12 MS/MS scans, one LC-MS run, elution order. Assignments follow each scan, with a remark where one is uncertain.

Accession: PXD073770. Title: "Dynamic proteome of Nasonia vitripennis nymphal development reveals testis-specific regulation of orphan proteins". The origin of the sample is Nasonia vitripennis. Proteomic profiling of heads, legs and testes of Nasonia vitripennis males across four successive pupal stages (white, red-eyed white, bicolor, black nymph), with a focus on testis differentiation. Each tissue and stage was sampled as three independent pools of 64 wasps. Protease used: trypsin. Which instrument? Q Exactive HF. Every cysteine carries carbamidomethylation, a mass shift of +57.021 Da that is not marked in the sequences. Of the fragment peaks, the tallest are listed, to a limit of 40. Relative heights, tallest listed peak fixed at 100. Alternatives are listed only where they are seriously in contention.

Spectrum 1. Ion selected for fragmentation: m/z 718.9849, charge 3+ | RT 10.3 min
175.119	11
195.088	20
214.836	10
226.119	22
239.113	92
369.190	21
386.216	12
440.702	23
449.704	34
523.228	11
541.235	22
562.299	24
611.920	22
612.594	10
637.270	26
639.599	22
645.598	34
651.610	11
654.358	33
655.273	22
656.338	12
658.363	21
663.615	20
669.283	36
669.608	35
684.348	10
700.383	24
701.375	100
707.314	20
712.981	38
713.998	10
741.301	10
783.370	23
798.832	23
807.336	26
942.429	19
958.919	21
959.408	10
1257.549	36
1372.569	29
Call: HTSSQNKN(+0.98)GGGGSGGGDNHTTAI, 85%
Identified fragments: 239.113 [b(2)]; 440.702 [b(8)-H2O²⁺]; 449.704 [b(8)²⁺]; 523.228 [b(5)-H2O]; 541.235 [b(5)]; 637.270 [b(6)-H2O]; 655.273 [b(6)]; 656.338 [y(6)]; 712.981 [prec-H2O³⁺]; 741.301 [b(17)-H2O²⁺]; 783.370 [b(7)]; 798.832 [b(18)-NH3²⁺]; 807.336 [b(18)²⁺]; 942.429 [y(10)]; 958.919 [y(21)²⁺]; 1257.549 [y(15)]; 1372.569 [y(16)]

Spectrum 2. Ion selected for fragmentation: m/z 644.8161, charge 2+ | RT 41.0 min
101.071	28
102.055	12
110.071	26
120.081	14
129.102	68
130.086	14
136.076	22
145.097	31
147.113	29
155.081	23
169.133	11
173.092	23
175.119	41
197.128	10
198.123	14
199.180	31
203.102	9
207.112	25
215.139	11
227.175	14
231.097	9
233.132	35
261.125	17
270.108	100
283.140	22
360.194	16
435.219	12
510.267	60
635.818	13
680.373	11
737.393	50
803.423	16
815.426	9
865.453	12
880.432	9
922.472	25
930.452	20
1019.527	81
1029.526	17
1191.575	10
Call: PGDPGQGSSFALR, 99%
Identified fragments: 101.071 [immonium Q]; 120.081 [immonium F]; 155.081 [b(2)]; 175.119 [y(1)]; 270.108 [b(3)]; 283.140 [internal PGQ]; 360.194 [y(7)-H2O²⁺]; 510.267 [y(10)²⁺]; 635.818 [prec-H2O²⁺]; 680.373 [y(6)]; 737.393 [y(7)]; 865.453 [y(8)]; 922.472 [y(9)]; 1019.527 [y(10)]; 1191.575 [y(12)]

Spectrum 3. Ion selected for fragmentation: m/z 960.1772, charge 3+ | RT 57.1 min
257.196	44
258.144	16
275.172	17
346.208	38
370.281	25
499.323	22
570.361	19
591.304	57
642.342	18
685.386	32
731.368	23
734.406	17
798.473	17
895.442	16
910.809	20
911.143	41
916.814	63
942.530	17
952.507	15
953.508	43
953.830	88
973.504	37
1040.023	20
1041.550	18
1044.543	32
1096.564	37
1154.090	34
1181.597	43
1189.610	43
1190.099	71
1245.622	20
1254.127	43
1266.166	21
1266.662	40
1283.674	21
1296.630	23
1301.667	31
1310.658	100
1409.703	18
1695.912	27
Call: none found

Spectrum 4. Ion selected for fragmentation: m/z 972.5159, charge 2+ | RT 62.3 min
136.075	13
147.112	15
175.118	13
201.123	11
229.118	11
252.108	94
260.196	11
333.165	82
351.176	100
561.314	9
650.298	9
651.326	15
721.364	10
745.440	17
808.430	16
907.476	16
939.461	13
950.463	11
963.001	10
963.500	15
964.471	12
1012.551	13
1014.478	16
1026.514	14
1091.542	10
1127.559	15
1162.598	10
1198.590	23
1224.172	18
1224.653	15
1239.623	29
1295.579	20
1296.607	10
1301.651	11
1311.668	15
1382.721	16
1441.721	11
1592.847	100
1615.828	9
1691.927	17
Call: HNVPIALATSSSAESFALK as its M+1 isotope, 99%
Identified fragments: 147.112 [y(1)]; 252.108 [b(2)]; 260.196 [y(2)]; 333.165 [b(3)-H2O]; 351.176 [b(3)]; 561.314 [b(5)]; 745.440 [b(7)]; 939.461 [y(9)]; 963.001 [prec-H2O²⁺]; 963.500 [prec-NH3²⁺]; 1026.514 [y(10)]; 1127.559 [y(11)]; 1198.590 [y(12)]; 1311.668 [y(13)]; 1382.721 [y(14)]; 1592.847 [y(16)]; 1691.927 [y(17)]

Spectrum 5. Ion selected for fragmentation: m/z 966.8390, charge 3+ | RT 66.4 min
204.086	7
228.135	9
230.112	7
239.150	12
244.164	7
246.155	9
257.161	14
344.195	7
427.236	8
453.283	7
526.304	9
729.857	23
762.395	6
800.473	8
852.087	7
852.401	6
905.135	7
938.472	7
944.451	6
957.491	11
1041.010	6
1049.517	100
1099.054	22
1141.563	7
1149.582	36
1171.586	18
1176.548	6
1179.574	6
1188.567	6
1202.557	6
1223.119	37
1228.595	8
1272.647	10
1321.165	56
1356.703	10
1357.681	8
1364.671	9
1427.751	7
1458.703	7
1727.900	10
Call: GKAPVFTVPLSNLDGLREGESAHFEAR as its M+1 isotope, 90%
Identified fragments: 228.135 [internal NL]; 239.150 [b(3)-H2O]; 246.155 [y(2)]; 257.161 [b(3)]; 344.195 [internal PVF]; 453.283 [b(5)]; 729.857 [y(13)²⁺]; 800.473 [b(8)]; 944.451 [y(17)²⁺]; 1041.010 [y(19)-NH3²⁺]; 1049.517 [y(19)²⁺]; 1099.054 [y(20)²⁺]; 1149.582 [y(21)²⁺]; 1223.119 [y(22)²⁺]; 1272.647 [y(23)²⁺]; 1321.165 [y(24)²⁺]; 1356.703 [y(25)²⁺]; 1458.703 [y(13)]

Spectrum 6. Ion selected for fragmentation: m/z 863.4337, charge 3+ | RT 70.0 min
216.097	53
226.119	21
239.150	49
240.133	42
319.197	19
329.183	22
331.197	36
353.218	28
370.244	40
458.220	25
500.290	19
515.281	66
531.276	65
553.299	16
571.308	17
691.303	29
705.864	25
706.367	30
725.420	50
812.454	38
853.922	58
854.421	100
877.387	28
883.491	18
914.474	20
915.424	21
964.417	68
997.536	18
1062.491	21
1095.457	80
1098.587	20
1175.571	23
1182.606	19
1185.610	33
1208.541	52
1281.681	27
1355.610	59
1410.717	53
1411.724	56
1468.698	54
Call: SQLELFSAGNQPQSTNASPLPSPSK as its M+3 isotope, 95%
Identified fragments: 216.097 [b(2)]; 329.183 [b(3)]; 331.197 [y(3)]; 458.220 [b(4)]; 515.281 [y(5)]; 553.299 [b(5)-H2O]; 571.308 [b(5)]; 705.864 [y(14)²⁺]; 706.367 [y(14)²⁺ 13C]; 725.420 [y(7)]; 812.454 [y(8)]; 883.491 [y(9)]; 997.536 [y(10)]; 1098.587 [y(11)]; 1175.571 [b(11)]; 1185.610 [y(12)]; 1410.717 [y(14)]; 1411.724 [y(14) 13C]

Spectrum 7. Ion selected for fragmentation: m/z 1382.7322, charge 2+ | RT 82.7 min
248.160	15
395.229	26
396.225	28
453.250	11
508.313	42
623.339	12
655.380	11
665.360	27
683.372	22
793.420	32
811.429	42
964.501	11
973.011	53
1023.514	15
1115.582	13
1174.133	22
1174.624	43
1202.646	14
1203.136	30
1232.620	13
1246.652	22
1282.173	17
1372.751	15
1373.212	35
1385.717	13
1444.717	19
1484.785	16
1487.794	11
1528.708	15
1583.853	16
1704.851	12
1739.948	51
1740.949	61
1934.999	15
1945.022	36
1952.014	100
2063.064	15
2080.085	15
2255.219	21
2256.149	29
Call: VTASGPGLQPDGVVVNRPTFFDIFTK as its M+2 isotope, 99%
Identified fragments: 248.160 [y(2)]; 395.229 [y(3)]; 396.225 [internal PGLQ]; 508.313 [y(4)]; 623.339 [y(5)]; 655.380 [a(8)]; 665.360 [b(8)-H2O]; 683.372 [b(8)]; 793.420 [b(9)-H2O]; 811.429 [b(9)]; 1023.514 [b(11)]; 1115.582 [y(9)]; 1174.133 [y(21)²⁺]; 1202.646 [y(22)²⁺]; 1373.212 [prec-NH3²⁺]; 1385.717 [y(11)]; 1484.785 [y(12)]; 1583.853 [y(13)]; 1739.948 [y(15)]; 1740.949 [y(15) 13C]; 1934.999 [y(17)-NH3]; 1952.014 [y(17)]; 2063.064 [y(18)-NH3]; 2080.085 [y(18)]

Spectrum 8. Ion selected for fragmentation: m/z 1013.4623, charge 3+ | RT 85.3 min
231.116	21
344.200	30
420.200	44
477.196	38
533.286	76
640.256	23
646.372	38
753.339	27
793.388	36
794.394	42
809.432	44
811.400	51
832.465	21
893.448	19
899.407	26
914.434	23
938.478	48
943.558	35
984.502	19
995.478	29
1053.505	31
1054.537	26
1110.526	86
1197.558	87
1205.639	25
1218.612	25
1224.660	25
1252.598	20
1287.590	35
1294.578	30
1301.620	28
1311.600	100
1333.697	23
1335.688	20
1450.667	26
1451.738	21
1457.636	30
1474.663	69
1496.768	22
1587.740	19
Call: YTIGYNVPSYEYLYNSGDEYILNMR as its M+1 isotope, 99%
Identified fragments: 420.200 [y(3)]; 477.196 [internal PSYE]; 533.286 [y(4)]; 646.372 [y(5)]; 793.388 [b(7)-H2O]; 794.394 [b(7)-H2O 13C]; 809.432 [y(6)]; 811.400 [b(7)]; 938.478 [y(7)]; 995.478 [b(9)]; 1053.505 [y(8)]; 1110.526 [y(9)]; 1197.558 [y(10)]; 1287.590 [b(11)]; 1294.578 [y(11)-NH3]; 1311.600 [y(11)]; 1457.636 [y(12)-NH3]; 1474.663 [y(12)]; 1587.740 [y(13)]

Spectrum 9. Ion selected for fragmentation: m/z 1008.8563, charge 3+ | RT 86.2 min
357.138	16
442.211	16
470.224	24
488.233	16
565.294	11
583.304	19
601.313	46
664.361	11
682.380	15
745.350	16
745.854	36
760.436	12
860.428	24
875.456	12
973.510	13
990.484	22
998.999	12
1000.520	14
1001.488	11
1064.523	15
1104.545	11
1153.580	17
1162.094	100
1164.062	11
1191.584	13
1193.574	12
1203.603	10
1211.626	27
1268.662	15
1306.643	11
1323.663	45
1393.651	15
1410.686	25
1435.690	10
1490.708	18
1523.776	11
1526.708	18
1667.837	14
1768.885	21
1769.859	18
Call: DGTTLLVPVMNITGSLSPHVDDTVTLNGR as its M+2 isotope, 75% / DGTTLLVPVMN(+0.98)ITGSLSPHVDDTVTLNGR as its M+1 isotope, 15%
The extra dalton could be deamidation or an isotope peak.
Identified fragments, taking the likeliest candidate: 357.138 [b(4)-H2O]; 442.211 [internal PVMN]; 470.224 [b(5)-H2O]; 488.233 [b(5)]; 583.304 [b(6)-H2O]; 601.313 [b(6)]; 682.380 [b(7)-H2O]; 760.436 [y(7)]; 875.456 [y(8)]; 990.484 [y(9)]; 1104.545 [y(21)-H2O²⁺]; 1153.580 [y(22)-NH3²⁺]; 1162.094 [y(22)²⁺]; 1211.626 [y(23)²⁺]; 1306.643 [y(12)-NH3]; 1323.663 [y(12)]; 1393.651 [y(13)-NH3]; 1410.686 [y(13)]; 1523.776 [y(14)]; 1667.837 [y(16)]; 1768.885 [y(17)]

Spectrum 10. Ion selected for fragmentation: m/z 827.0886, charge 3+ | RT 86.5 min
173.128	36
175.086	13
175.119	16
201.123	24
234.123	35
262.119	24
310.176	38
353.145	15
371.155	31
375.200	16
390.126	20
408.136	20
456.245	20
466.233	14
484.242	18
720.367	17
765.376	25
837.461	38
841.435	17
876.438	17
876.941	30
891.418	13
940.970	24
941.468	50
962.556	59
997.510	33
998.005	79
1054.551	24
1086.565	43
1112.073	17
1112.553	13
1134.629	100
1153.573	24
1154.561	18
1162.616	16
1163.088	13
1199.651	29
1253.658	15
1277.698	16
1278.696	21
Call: GPTDILEALETTISRDPTAADYK as its M+2 isotope, 90%
Identified fragments: 310.176 [y(2)]; 353.145 [b(4)-H2O]; 371.155 [b(4)]; 456.245 [a(5)]; 466.233 [b(5)-H2O]; 484.242 [b(5)]; 765.376 [y(7)]; 876.438 [y(16)²⁺]; 876.941 [y(16)²⁺ 13C]; 940.970 [y(17)²⁺]; 941.468 [y(17)²⁺ 13C]; 997.510 [y(18)²⁺]; 998.005 [y(18)²⁺ 13C]; 1153.573 [y(21)-NH3²⁺]

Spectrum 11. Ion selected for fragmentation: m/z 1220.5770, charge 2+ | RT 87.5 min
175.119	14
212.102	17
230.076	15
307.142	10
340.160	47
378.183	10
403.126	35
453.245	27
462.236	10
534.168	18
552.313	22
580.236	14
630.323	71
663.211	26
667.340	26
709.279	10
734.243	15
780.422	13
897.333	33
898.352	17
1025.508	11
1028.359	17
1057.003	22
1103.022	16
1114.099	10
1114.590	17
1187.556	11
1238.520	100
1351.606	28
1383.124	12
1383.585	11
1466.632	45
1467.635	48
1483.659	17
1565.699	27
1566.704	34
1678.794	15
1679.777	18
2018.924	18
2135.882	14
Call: AYWPN(+0.98)QLVDLPLMGMESDACK as its M+1 isotope, 45% / AYWPNQLVDLPLMGMESDACK as its M+2 isotope, 30% / AYWPNQ(+0.98)LVDLPLMGMESDACK as its M+1 isotope, 15%
The extra dalton could be deamidation or an isotope peak.
Identified fragments, taking the likeliest candidate: 307.142 [y(2)]; 378.183 [y(3)]; 580.236 [y(5)]; 709.279 [y(6)]; 897.333 [y(8)]; 1103.022 [y(19)²⁺]; 1238.520 [y(11)]; 1351.606 [y(12)]; 1466.632 [y(13)]; 1467.635 [y(13) 13C]; 1565.699 [y(14)]; 1566.704 [y(14) 13C]; 1678.794 [y(15)]; 2018.924 [y(18)]

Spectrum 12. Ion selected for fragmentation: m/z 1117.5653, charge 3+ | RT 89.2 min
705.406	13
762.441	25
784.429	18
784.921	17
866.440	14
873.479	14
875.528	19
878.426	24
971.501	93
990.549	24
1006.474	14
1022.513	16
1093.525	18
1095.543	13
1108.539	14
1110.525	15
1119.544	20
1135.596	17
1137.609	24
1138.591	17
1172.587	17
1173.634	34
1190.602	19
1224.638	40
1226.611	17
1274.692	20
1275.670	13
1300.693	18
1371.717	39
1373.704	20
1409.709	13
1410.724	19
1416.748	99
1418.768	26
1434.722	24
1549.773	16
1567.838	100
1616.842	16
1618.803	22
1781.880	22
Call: TKETGDFVQLALEDAYPVFSFDLGSGTTVIK as its M+2 isotope, 90%
Identified fragments: 705.406 [y(7)]; 762.441 [y(8)]; 784.429 [y(15)²⁺]; 875.528 [y(9)]; 878.426 [b(8)]; 990.549 [y(10)]; 1006.474 [b(9)]; 1137.609 [y(11)]; 1172.587 [b(11)-H2O]; 1190.602 [b(11)]; 1224.638 [y(12)]; 1371.717 [y(13)]; 1416.748 [y(26)²⁺]; 1567.838 [y(15)]; 1618.803 [b(15)]; 1781.880 [b(16)]